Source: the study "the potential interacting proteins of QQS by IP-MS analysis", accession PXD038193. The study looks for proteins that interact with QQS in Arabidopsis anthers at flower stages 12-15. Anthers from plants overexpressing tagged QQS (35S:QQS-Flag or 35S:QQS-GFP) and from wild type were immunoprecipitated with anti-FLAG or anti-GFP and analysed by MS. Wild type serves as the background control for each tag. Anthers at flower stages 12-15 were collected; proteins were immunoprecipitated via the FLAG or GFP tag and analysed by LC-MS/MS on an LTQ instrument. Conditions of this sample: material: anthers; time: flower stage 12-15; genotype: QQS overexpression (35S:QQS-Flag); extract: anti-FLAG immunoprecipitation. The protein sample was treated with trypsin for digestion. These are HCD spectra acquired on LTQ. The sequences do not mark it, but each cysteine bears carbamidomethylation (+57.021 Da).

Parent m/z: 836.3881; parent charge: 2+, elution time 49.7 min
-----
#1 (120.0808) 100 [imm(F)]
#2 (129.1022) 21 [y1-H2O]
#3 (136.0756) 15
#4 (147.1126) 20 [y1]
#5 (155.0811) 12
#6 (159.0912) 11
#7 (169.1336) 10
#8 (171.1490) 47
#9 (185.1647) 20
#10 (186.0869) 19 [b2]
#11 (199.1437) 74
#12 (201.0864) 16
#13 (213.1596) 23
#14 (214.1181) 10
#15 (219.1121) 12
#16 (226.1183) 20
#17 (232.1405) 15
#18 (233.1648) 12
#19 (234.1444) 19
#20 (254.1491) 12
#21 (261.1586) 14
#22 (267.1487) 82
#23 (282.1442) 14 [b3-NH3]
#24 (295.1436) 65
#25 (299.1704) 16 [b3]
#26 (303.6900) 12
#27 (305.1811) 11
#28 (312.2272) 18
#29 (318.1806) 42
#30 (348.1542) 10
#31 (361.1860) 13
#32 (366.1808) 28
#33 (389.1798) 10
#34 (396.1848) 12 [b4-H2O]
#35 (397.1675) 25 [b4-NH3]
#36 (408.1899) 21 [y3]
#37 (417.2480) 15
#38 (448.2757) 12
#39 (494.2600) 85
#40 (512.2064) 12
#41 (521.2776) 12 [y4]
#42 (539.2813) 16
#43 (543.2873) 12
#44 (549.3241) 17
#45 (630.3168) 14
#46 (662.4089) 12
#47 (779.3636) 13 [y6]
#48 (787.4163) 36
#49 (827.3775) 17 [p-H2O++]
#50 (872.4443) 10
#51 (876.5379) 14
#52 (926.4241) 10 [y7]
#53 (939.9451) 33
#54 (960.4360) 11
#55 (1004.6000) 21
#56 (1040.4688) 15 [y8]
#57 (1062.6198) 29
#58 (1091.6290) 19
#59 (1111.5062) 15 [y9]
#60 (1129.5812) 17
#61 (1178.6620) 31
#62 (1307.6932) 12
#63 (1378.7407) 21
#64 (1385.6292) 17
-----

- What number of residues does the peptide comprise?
  Residues: 14.

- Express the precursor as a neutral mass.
  Computed: 1670.762 Da. Method: (m/z − 1.00728) × 2.

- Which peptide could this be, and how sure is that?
  QGIDFANFEELCTK (99%)
Apparently also in the isolation window: VPGNENPSILISFASK, 2+, precursor 836.95. Ions: y2 234.1444, b3 254.1491, y3 305.1811, y5 539.2813, y10 1062.6198